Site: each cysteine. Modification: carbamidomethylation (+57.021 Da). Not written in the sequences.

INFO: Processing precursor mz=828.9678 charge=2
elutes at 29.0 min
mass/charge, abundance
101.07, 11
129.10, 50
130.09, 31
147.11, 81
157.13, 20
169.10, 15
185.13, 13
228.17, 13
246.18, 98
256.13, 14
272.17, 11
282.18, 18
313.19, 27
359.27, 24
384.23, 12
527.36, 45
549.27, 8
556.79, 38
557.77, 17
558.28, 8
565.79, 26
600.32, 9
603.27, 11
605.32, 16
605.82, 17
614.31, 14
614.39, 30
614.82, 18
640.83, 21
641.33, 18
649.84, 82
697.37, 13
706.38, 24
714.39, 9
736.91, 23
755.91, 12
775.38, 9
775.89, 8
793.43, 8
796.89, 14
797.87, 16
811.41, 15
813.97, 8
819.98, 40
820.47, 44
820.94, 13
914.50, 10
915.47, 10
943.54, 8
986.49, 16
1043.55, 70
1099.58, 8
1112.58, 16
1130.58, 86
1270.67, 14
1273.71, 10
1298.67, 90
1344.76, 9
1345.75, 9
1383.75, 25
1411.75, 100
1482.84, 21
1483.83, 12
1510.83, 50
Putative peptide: ALQASSRLSESPALVK - 0.99
Modified residues: none | Precursor error: +0.2 ppm | Matched intensity: 78% | Bond coverage: 11 of 15 | Observed mass: 1655.921 Da | Order not shown by the fragments: A1-L2, L8-S9, P12-A13
Peaks accounted for: 1411.75: b14, 246.18: y2, 1298.67: b13, 1130.58: b11, 649.84: b13^2, 147.11: y1, 1043.55: b10, 1510.83: b15, 129.10: y1-H2O, 527.36: y5, 556.79: b11-H2O^2, 130.09: y1-NH3, 614.39: y6, 313.19: b3, 565.79: b11^2, 1383.75: a14, 359.27: y3, 706.38: b14^2, 736.91: y14^2, 640.83: b13-H2O^2, 157.13: a2, 641.33: b13-NH3^2, 282.18: PAL internal, 605.82: b12-H2O^2 isotope, 605.32: b12-H2O^2, 1112.58: b11-H2O, 169.10: PA internal, 1270.67: a13, 256.13: SPA internal, 228.17: y2-H2O, 185.13: b2, 384.23: b4, 755.91: b15^2, 101.07: Q immonium, 914.50: b9, 1273.71: y12, 714.39: b7, 558.28: b6, 943.54: y9

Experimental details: Sample conditions: run type: standard. Precursor fragmentation: HCD. Material: synthetic peptides.